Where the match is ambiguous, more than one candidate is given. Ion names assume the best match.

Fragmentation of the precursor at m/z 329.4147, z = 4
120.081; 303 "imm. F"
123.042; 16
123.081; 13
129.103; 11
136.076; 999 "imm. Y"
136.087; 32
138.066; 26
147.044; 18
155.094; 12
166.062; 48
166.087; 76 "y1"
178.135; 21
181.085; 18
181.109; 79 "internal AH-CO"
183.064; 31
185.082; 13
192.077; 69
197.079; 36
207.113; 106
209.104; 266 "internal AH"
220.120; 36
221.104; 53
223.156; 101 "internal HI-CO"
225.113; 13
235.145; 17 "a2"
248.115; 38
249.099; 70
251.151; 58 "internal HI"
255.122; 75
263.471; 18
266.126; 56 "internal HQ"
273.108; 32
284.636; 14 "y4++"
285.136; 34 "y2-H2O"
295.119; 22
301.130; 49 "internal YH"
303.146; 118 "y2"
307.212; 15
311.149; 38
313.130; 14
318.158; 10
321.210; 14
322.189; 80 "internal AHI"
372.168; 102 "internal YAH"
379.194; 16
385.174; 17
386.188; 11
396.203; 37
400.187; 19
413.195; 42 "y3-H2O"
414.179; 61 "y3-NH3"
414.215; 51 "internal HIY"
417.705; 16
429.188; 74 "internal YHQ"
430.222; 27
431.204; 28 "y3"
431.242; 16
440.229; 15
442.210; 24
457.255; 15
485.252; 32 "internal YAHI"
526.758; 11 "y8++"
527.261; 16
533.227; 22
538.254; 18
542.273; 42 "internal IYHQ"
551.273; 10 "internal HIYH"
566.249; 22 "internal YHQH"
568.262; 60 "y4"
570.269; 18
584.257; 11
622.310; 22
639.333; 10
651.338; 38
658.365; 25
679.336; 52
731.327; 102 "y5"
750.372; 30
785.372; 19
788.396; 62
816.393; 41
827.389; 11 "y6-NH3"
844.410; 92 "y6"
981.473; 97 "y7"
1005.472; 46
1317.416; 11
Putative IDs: {"VYAHIYHQHF": 0.99}
Share of listed intensity explained: 66%; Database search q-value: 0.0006; Order not shown by the fragments: V1-Y2

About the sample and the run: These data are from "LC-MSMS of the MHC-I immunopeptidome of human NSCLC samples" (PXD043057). Origin (species): Homo sapiens. Recorded for this sample: material: lung tumor tissue; clinical group: non-small cell lung carcinoma; extract: MHC class I immunoprecipitation (W6/32), eluted peptides. Measurement was carried out with no protease digestion. The instrument in this experiment was orbitrap.